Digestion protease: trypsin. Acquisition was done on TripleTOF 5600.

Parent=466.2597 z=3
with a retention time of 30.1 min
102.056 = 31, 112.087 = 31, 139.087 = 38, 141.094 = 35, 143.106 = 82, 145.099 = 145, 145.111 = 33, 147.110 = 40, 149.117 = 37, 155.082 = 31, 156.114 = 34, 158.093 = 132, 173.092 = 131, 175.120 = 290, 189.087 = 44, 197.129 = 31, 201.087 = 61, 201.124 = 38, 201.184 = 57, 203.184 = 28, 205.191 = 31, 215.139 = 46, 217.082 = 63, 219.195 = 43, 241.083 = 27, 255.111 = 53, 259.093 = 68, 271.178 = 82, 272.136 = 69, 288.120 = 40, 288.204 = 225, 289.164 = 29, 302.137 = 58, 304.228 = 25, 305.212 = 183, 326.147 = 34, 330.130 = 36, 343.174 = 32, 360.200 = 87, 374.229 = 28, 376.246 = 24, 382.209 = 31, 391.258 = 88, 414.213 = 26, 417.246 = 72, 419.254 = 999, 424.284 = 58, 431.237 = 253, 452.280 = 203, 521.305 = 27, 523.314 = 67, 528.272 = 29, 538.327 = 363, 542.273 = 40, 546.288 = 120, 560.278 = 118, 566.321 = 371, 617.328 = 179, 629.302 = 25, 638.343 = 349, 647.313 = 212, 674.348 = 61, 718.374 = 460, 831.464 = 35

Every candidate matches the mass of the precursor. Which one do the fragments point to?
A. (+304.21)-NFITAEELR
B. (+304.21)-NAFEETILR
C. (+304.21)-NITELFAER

A, i.e. (+304.21)-NFITAEELR. b and y ions with a match: 9 for A, 3 for B and 2 for C.

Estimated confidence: secure
Marked peaks: y(1) +R (175.12), y(2) +L (288.20), y(3) +E (417.25), y(4) +E (546.29), y(5) +A (617.33), y(6) +T (718.37), y(7) +I (831.46), b(1) +(+304.21)-N (419.25), b(2) +F (566.32), y(1)-NH3 (158.09), y(2)-NH3 (271.18), y(4)-H2O (528.27), a(1) (391.26), a(2) (538.33), int. TA-CO (145.10), int. TA-H2O (155.08), int. TA (173.09), int. IT-H2O (197.13), int. AE (201.09), int. IT (215.14), int. EE-H2O (241.08), int. EE (259.09), int. TAE (302.14), int. AEE (330.13), imm(E) (102.06), imm(R-NH3) (112.09), cleaved tag (305.21)